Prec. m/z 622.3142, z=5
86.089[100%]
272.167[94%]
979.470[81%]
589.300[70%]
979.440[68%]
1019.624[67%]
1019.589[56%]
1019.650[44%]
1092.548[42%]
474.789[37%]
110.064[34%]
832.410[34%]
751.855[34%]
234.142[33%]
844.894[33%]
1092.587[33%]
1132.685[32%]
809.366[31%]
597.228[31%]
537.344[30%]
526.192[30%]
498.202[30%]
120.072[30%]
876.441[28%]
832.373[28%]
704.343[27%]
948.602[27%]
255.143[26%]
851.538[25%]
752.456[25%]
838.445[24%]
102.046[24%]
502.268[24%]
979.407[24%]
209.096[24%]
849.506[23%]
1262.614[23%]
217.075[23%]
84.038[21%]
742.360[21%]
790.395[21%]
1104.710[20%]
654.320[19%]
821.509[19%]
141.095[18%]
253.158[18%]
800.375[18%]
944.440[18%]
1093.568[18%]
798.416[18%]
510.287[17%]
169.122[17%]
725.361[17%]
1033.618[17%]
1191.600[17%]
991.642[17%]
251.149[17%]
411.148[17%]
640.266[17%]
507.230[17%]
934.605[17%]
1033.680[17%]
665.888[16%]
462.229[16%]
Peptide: APVIRPGGTLGLSEAADSDAHLFQDSTEPR, good, 90%
Chemical formula: C133H211N39O47; Precursor error: +0.9 ppm; Explained intensity: 35%; Cleavages seen: 13 of 29; Protein: 182 kDa tankyrase-1-binding protein (TNKS1BP1, Q9C0C2); Position in protein: 1585-1614; Organism: Homo sapiens; Precursor neutral mass: 3106.535 Da; Stretches of unproven order: A1-R5, P6-T9, L10-G11, S13-A15, S18-H21, Q24-D25, T27-E28, P29-R30
Fragment matches:
255.14 y2-NH3
272.17 y2
502.27 y4
537.34 b5
589.30 y5
665.89 b14-H2O²⁺
751.86 y13²⁺
800.38 y14-H2O²⁺
809.37 y14²⁺
821.51 a9
832.37 y7
838.45 b18-NH3²⁺
844.89 y15²⁺
849.51 b9
979.44 y8
1019.59 b11
1092.55 y9
1132.69 b12

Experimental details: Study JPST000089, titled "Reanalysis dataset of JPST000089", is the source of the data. The sample derives from Homo sapiens. The digest was prepared with trypsin. The instrument was TripleTOF 5600.